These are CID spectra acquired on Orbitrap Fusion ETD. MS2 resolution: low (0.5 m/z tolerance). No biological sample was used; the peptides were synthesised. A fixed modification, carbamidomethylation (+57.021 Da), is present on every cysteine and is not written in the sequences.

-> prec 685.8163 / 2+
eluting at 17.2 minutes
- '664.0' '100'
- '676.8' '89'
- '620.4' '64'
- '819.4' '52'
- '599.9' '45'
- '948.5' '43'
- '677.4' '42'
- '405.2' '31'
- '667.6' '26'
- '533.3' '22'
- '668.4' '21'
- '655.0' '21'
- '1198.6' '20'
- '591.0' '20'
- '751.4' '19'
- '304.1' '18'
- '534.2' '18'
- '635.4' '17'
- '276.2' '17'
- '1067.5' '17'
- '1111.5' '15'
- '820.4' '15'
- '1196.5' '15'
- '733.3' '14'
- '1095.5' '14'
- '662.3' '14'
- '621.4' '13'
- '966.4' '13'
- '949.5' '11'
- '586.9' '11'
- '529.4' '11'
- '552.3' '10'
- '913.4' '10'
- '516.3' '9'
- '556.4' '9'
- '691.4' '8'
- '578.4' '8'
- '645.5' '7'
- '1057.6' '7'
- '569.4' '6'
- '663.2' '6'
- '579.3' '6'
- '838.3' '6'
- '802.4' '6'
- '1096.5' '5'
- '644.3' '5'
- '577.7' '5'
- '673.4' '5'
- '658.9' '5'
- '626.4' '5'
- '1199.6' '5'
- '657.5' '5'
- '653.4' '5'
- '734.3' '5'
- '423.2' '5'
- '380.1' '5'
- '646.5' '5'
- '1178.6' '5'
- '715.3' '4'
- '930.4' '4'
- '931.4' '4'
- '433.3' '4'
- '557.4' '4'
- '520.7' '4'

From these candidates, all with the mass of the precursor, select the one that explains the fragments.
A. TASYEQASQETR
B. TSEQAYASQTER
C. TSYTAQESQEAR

It is A, TASYEQASQETR. Totals of matched b and y ions: 19 for A, 11 for B and 2 for C.

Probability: 0.99
Fragment ions: prec-H2O++ (676.8) | y5 (620.4) | y7 (819.4) | y10++ (599.9) | y8 (948.5) | y3 (405.2) | y4 (533.3) | y10 (1198.6) | y10-H2O++ (591.0) | b7 (751.4) | y11++ (635.4) | y2 (276.2) | a10 (1067.5) | y9 (1111.5) | b11 (1196.5) | b7-H2O (733.3) | b10 (1095.5) | b6-H2O (662.3) | y5 iso1 (621.4) | b9 (966.4) | y8 iso1 (949.5) | b5 (552.3) | y4-NH3 (516.3) | y9++ (556.4) | y6 (691.4) | b8 (838.3) | y7-NH3 (802.4) | b10 iso1 (1096.5) | y6-H2O (673.4) | y10 iso1 (1199.6) | b4 (423.2) | b11-H2O (1178.6) | y8-H2O (930.4)